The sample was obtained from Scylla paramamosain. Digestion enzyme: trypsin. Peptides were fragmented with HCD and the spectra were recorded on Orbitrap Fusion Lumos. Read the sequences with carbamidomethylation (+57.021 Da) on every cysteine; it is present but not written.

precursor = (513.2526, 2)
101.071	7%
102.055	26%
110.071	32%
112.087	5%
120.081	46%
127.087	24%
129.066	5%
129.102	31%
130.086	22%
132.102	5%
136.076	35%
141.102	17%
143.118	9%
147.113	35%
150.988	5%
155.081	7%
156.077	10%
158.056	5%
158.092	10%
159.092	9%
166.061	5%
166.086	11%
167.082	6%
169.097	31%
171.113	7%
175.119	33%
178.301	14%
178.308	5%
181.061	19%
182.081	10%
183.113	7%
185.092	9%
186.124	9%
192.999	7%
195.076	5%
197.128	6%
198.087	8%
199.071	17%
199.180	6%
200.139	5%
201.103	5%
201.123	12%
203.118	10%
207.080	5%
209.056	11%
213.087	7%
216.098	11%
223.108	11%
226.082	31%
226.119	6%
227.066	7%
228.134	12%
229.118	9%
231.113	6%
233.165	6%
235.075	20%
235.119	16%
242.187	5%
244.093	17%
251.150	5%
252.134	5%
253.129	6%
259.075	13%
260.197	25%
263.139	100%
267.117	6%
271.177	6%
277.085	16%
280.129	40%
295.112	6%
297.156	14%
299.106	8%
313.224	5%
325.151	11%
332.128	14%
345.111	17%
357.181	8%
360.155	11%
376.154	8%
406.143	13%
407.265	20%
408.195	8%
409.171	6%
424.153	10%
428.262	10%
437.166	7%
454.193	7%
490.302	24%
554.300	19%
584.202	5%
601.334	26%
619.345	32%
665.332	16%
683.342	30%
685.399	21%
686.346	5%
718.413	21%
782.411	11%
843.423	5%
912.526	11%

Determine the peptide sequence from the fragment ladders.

Precursor m/z 513.2526 at 2+ works out to 1024.491 Da neutral mass.

y-ion ladder, read starting at the C-terminus, from H2O plus a proton (19.018):
y1 147.113: +128.095 = K
y2 260.197: +113.084 = L/I
y3 407.265: +147.068 = F
y4 554.300: +147.035 = M(+15.99)
y5 683.342: +129.042 = E
y6 782.411: +99.069 = V
Step from the last y ion to MH+: 243.09 = a gap that could be D + Q, or E + N, or G + W

Sequence with mass gaps: {243.09}VEM[Oxidation]FLK. Any L could be I.

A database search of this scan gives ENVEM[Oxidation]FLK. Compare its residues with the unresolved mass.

EN accounts for the 243.09 gap (calc. 243.086).
The whole peptide comes to 1024.490 Da, against 1024.491 measured.

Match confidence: secure, 99%
Fragment annotation: a_1 (102.055), Imm-F (120.081), y_1-H2O (129.102), y_1-NH3 (130.086), y_1 (147.113), a_2 (216.098), b_2-H2O (226.082), b_2-NH3 (227.066), y_2-H2O (242.187), b_2 (244.093), y_2 (260.197), b_3-H2O (325.151), int(VEM[Oxidation]) (376.154), int(EM[Oxidation]F-H2O) (406.143), y_3 (407.265), int(M[Oxidation]FL) (408.195), int(EM[Oxidation]F) (424.153), b_4-H2O (454.193), y_4-CH4SO (490.302), y_4 (554.300), y_5-CH4SO (619.345), y_5-H2O (665.332), y_5 (683.342), y_6-CH4SO (718.413), y_6 (782.411)